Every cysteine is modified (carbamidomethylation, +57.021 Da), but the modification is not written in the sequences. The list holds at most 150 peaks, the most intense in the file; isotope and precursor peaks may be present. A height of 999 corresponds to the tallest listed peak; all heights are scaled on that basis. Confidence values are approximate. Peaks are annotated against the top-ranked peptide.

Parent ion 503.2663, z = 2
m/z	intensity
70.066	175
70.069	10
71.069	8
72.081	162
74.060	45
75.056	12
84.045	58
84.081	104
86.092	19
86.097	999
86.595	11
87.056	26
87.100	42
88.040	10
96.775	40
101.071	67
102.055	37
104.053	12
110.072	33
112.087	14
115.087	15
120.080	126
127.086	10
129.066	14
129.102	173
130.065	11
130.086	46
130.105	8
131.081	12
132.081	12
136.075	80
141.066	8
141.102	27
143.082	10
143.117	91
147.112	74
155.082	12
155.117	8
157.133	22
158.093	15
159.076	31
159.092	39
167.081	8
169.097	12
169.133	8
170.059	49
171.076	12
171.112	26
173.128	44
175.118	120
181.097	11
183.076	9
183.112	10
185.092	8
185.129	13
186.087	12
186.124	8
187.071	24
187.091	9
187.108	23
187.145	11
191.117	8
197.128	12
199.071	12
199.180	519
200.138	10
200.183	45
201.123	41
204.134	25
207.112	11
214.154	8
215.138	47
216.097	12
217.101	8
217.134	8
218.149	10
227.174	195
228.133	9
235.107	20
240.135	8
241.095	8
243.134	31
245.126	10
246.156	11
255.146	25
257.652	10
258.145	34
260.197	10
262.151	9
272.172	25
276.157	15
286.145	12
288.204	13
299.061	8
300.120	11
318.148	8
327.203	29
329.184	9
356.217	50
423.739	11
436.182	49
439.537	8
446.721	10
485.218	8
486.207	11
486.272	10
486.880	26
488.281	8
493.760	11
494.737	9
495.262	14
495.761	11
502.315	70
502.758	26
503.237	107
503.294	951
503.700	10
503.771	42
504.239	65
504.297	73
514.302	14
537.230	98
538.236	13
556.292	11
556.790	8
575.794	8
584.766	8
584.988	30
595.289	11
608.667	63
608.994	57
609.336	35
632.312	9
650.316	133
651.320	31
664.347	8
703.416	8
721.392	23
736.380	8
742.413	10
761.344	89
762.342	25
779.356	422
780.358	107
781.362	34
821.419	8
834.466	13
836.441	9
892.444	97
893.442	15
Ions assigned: 86.097: L/I immonium, 199.180: a2, 779.356: y6, 227.174: b2, 129.102: y1-H2O, 650.316: y5, 780.358: y6 iso1, 84.081: K-NH3 immonium, 537.230: y4, 892.444: y7, 761.344: y6-H2O, 147.112: y1, 84.045: E-H2O immonium, 356.217: b3, 436.182: y3, 215.138: int(LT), 130.086: y1-NH3, 200.183: a2 iso1, 74.060: T immonium, 87.100: L/I immonium iso1, 102.055: E immonium, 258.145: y2-H2O, 781.362: y6 iso2, 243.134: int(LE), 651.320: y5 iso1, 762.342: y6-H2O iso1, 893.442: y7 iso1, 276.157: y2, 538.236: y4 iso1, 197.128: int(LT-H2O), 187.145: int(LT-CO), 446.721: y7^2+, 632.312: y5-H2O, 130.105: y1-H2O iso1
What it could be: {"LLELTCEK": 0.99}
Theoretical neutral mass: 1004.5212 Da; Explained intensity: 50%; Backbone bonds with an ion: 7 of 7; Observed mass: 1004.518 Da

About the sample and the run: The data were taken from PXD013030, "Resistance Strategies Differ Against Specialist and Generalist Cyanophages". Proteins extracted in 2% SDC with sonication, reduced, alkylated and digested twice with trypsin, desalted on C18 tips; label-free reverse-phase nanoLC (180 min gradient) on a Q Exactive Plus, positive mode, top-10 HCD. Recorded for this sample: organism: Synechococcus; treatment: cyanophage infection. Peptides were generated by digestion with trypsin. Tandem mass spectra were obtained by HCD.